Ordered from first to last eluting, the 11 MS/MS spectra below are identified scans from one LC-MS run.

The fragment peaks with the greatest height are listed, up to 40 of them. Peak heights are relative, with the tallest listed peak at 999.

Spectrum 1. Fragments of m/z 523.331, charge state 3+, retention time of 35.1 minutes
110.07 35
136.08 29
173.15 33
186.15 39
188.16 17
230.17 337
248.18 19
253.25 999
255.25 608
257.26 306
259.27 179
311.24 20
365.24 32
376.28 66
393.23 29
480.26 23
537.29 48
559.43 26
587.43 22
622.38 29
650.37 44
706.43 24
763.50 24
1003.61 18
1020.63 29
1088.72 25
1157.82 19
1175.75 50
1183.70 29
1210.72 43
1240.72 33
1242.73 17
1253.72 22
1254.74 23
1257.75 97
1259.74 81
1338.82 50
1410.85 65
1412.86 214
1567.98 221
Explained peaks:
136.08: immonium Y
230.17: cleaved tag
365.24: a1
376.28: y1
393.23: b1
480.26: b2
537.29: b3
622.38: a4
650.37: b4
1088.72: y6
1175.75: y7
1567.98: prec
Candidate: [+229.1629]-YSGLANK[+229.1629]K[+229.1629]
Confidence in the match: probable
Calculated mass: 1566.9702 Da
Matched intensity: 23%
Residues the ladder does not order: A5-K7

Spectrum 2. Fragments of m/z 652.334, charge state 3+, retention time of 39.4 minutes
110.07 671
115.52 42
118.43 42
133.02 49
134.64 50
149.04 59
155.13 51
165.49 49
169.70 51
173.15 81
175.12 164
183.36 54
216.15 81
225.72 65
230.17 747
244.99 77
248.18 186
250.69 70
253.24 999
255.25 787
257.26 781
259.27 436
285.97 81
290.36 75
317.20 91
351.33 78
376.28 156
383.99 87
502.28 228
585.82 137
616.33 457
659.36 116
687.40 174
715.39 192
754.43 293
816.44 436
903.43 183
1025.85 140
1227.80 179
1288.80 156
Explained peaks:
110.07: immonium H
230.17: cleaved tag
317.20: b1
376.28: y1
502.28: b3
616.33: b4
687.40: a5
715.39: b5
754.43: y5
816.44: b6
903.43: y6
Candidate: [+229.1629]-SGQNVTVHC[+45.9877]TGYGK[+229.1629]
Confidence in the match: probable
Protein: peptidylprolyl isomerase (KIW84_015691, A0A9D5BRB5)
Residues: 18-31

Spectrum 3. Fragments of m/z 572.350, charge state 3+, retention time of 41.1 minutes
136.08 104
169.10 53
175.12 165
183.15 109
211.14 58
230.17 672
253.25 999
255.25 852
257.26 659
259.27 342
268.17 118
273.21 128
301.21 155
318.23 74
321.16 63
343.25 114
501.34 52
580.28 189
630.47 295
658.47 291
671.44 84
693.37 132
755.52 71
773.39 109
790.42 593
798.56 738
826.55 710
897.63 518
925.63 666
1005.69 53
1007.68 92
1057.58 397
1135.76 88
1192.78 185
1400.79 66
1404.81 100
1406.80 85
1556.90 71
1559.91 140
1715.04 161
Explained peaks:
136.08: immonium Y
169.10: internal-PA
175.12: y1
183.15: internal-PL-CO
211.14: internal-PL
230.17: cleaved tag
268.17: internal-PAV
273.21: a1
301.21: b1
321.16: y2-NH3
580.28: y5
630.47: a2
658.47: b2
693.37: y6
755.52: b3
773.39: y7-NH3
790.42: y7
798.56: a4
826.55: b4
897.63: a5
925.63: b5
1057.58: y10
1135.76: b7
1192.78: b8
1715.04: prec
Candidate: [+229.1629]-AK[+229.1629]PAVPLGANYR
Confidence in the match: secure
Calculated mass: 1714.0296 Da
Matched intensity: 64%
Residues the ladder does not order: A9-Y11

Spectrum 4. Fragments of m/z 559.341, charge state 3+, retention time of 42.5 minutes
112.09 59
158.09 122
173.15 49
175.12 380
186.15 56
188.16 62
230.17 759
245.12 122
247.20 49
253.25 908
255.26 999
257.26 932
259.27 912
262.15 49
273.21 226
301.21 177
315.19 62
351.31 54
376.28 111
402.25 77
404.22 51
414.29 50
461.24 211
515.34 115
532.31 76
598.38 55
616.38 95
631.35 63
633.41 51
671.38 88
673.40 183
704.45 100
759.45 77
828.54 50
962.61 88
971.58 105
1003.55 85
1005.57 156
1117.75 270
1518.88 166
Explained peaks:
112.09: immonium R-NH3
158.09: y1-NH3
175.12: y1
230.17: cleaved tag
273.21: a1
301.21: b1
402.25: b2
515.34: b3
598.38: b4-H2O
616.38: b4
828.54: b6
Candidate: [+229.1629]-ATLTVLK[+229.1629]SNDR
Confidence in the match: secure
Calculated mass: 1675.0034 Da
Matched intensity: 25%
Residues the ladder does not order: V5-L6, K7-D10

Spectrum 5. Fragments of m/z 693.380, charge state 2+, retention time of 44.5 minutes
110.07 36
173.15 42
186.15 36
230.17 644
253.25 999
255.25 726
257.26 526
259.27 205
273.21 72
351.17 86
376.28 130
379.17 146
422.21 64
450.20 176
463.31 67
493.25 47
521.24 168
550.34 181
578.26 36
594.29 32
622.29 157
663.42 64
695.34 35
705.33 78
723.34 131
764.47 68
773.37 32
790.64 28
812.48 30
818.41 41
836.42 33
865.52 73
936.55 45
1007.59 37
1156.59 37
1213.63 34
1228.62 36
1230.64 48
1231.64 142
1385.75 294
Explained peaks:
230.17: cleaved tag
351.17: a1
376.28: y1
379.17: b1
422.21: a2
450.20: b2
463.31: y2
493.25: a3
521.24: b3
550.34: y3
594.29: a4
622.29: b4
663.42: y4
695.34: a5
705.33: b5-H2O
723.34: b5
764.47: y5
818.41: b6-H2O
836.42: b6
865.52: y6
936.55: y7
1007.59: y8
1385.75: prec
Candidate: [+229.1629]-C[+45.9877]AATTLSSK[+229.1629]
Confidence in the match: probable
Protein: T-complex protein 1 subunit eta (KIW84_020727, A0A9D4YAC2)
Residues: 161-169

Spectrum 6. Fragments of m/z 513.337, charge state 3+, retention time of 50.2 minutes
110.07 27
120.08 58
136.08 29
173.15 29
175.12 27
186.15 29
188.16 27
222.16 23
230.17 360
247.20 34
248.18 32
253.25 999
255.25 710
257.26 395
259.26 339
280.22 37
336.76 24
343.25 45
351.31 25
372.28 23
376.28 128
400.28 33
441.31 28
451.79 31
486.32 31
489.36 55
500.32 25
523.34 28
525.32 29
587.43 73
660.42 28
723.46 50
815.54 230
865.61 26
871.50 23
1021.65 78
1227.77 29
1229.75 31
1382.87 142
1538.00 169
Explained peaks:
120.08: immonium F
230.17: cleaved tag
376.28: y1
451.79: b4 2+
489.36: y2
525.32: b5 2+
587.43: b1
723.46: y4
815.54: b3
Candidate: [+229.1629]-K[+229.1629]IDSFLK[+229.1629]
Confidence in the match: probable
Calculated mass: 1536.9848 Da
Matched intensity: 22%
Residues the ladder does not order: I2-D3

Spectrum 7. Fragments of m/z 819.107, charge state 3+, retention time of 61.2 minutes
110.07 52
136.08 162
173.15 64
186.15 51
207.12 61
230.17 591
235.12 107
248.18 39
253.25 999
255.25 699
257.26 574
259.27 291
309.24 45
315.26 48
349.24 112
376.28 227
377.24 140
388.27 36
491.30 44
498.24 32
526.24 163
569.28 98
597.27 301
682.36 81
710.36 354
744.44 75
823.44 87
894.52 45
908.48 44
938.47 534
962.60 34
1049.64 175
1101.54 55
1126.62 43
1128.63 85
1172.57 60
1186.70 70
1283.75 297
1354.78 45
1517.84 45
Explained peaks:
110.07: immonium H
136.08: immonium Y
207.12: internal-PH-CO
230.17: cleaved tag
235.12: internal-PH
349.24: a1
376.28: y1
377.24: b1
491.30: y2
498.24: a2
526.24: b2
569.28: a3
597.27: b3
682.36: a4
710.36: b4
823.44: b5
908.48: internal-PHSNK[+229.1629]D
938.47: b6
962.60: y4
1049.64: y5
1101.54: b7
1172.57: b8
1186.70: y6
1283.75: y7
1354.78: y8
1517.84: y9
Candidate: [+229.1629]-FC[+45.9877]ALIDYAPHSNK[+229.1629]DK[+229.1629]
Confidence in the match: probable

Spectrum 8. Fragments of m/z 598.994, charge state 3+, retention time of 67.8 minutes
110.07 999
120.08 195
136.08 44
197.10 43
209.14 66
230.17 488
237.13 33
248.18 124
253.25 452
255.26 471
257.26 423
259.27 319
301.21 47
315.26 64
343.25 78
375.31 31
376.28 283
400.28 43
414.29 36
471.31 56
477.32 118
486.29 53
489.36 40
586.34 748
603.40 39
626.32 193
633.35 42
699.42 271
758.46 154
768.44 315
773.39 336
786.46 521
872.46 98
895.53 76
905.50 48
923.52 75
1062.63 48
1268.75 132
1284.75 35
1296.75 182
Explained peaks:
110.07: immonium H
120.08: immonium F
209.14: internal-HV-CO
230.17: cleaved tag
237.13: internal-HV
315.26: a1
343.25: b1
376.28: y1
400.28: b2
471.31: b3
477.32: y2
586.34: b4
626.32: y3
699.42: b5
758.46: a6
768.44: b6-H2O
773.39: y4
786.46: b6
872.46: y5
895.53: a7
905.50: b7-H2O
923.52: b7
Candidate: [+229.1629]-IGADLSHVFC[+45.9877]TK[+229.1629]
Confidence in the match: probable
Protein: ATP-dependent (S)-NAD(P)H-hydrate dehydratase (KIW84_014939, A0A9D5H090)
Residues: 106-117

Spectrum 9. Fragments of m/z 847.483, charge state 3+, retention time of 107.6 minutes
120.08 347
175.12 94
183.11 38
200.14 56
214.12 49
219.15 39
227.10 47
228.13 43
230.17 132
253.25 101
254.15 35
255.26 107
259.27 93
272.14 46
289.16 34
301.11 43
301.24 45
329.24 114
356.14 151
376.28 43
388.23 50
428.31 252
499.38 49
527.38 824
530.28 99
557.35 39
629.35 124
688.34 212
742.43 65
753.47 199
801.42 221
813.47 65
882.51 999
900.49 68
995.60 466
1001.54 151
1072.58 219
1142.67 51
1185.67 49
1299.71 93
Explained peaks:
120.08: immonium F
175.12: y1
200.14: internal-NI-CO
214.12: internal-VN
227.10: internal-PE
228.13: internal-NI
230.17: cleaved tag
272.14: y2-NH3
289.16: y2
301.11: internal-GNE
301.24: a1
329.24: b1
356.14: internal-PEE
388.23: y3
428.31: b2
499.38: a3
527.38: b3
688.34: y6
753.47: b5
801.42: y7
882.51: b6
900.49: y8
995.60: b7
1001.54: y9
1072.58: y10
1142.67: b8
1185.67: y11
1299.71: y12
Candidate: [+229.1629]-VVVPEELFVNIATVIGNEVNR
Confidence in the match: secure
Calculated mass: 2539.4213 Da
Matched intensity: 86%
Protein: Reticulon-like protein (KIW84_055382, A0A9D4WVM1)
Residues: 127-147
Residues the ladder does not order: P4-E5, G16-E18

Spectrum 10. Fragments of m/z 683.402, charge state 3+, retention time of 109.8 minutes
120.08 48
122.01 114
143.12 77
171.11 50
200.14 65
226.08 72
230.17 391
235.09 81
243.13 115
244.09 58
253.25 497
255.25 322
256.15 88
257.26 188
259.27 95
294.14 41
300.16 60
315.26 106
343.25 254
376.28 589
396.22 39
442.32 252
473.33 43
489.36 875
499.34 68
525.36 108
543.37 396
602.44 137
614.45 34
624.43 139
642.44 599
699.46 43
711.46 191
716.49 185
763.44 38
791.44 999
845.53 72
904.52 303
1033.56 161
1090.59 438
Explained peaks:
143.12: internal-GL-CO
171.11: internal-GL
226.08: internal-EN-H2O
230.17: cleaved tag
243.13: internal-LE
244.09: internal-EN
300.16: internal-LEG
315.26: a1
343.25: b1
376.28: y1
442.32: b2
489.36: y2
525.36: b3-H2O
543.37: b3
602.44: y3
614.45: a4
624.43: b4-H2O
642.44: b4
699.46: y4-NH3
716.49: y4
763.44: a5
791.44: b5
845.53: y5
904.52: b6
1033.56: b7
1090.59: b8
Candidate: [+229.1629]-IVTVC[+45.9877]LEGLENILK[+229.1629]
Confidence in the match: probable

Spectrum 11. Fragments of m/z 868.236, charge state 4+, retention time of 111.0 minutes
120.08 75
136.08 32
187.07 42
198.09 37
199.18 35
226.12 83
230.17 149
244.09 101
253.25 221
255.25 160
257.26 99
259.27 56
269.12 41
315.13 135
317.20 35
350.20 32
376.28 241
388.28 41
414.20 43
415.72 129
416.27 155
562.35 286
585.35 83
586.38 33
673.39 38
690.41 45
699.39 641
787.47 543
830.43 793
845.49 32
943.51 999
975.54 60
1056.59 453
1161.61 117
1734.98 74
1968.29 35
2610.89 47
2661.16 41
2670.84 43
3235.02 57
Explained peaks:
187.07: internal-AD
226.12: internal-PQ
230.17: cleaved tag
244.09: internal-NE
315.13: internal-NEA
317.20: b1
376.28: y1
388.28: a2
414.20: internal-VNEA
416.27: b2
562.35: y2
673.39: y3-NH3
690.41: y3
699.39: b5
787.47: y4
830.43: b6
943.51: b7
975.54: y6
1056.59: b8
1161.61: y8
Candidate: [+229.1629]-SVPADMLILAGSAIVNEAILTGESTPQWK[+229.1629]
Confidence in the match: probable
Calculated mass: 3468.8944 Da
Matched intensity: 79%
Protein: Manganese-transporting ATPase pdr2 (KIW84_051840, A0A9D5AGJ7)
Residues: 292-320
Residues the ladder does not order: P3-D5, L9-T21, G22-E23, S24-T25

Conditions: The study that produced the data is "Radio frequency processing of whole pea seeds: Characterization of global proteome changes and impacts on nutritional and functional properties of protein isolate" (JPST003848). The sample analysed here came from Lathyrus oleraceus subsp. oleraceus. Protein isolate from pea seeds, TMT labelling, fractionation into 8 fractions per plex, LC-MS/MS on Q Exactive. Sample conditions: material: seed protein isolate. Digestion enzyme: trypsin. Instrument: Q Exactive.